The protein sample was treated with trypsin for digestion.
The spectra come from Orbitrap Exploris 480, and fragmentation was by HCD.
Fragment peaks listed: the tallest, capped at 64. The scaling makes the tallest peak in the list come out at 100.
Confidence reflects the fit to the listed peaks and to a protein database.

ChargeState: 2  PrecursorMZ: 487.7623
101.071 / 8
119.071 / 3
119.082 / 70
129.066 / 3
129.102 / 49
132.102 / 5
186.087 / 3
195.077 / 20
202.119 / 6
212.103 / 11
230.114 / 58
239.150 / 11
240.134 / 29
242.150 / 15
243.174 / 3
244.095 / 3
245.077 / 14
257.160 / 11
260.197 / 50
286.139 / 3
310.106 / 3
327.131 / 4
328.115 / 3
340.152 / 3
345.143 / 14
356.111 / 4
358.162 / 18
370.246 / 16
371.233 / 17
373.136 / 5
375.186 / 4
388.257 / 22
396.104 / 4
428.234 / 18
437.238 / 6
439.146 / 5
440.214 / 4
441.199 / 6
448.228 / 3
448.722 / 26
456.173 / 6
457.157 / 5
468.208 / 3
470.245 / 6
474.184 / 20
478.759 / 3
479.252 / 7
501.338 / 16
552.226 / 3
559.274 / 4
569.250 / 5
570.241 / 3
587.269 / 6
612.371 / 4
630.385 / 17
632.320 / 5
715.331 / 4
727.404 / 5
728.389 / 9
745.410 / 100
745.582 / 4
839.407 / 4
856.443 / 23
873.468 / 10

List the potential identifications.
#1 TQDEIQKL - very high, 99%

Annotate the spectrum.
* 745.410 = y6+
* 230.114 = b2+
* 260.197 = y2+
* 856.443 = y7-NH3+
* 388.257 = y3+
* 474.184 = b4+
* 428.234 = y7-H2O++
* 358.162 = DEI internal
* 630.385 = y5+
* 371.233 = y3-NH3+
* 501.338 = y4+
* 370.246 = y3-H2O+
* 242.150 = IQ internal
* 245.077 = DE internal
* 345.143 = b3+
* 212.103 = b2-H2O+
* 257.160 = QK internal
* 873.468 = y7+
* 728.389 = y6-NH3+
* 101.071 = imm Q
* 479.252 = prec-NH3++
* 587.269 = b5+
* 437.238 = y7++
* 456.173 = b4-H2O+
* 202.119 = a2+
* 457.157 = b4-NH3+
* 132.102 = y1+
* 727.404 = y6-H2O+
* 373.136 = QDE internal
* 559.274 = a5+
* 612.371 = y5-H2O+
* 327.131 = b3-H2O+
* 715.331 = b6+
* 244.095 = QD internal
* 243.174 = y2-NH3+
* 478.759 = prec-H2O++
* 570.241 = b5-NH3+
* 340.152 = DEI-H2O internal
* 328.115 = b3-NH3+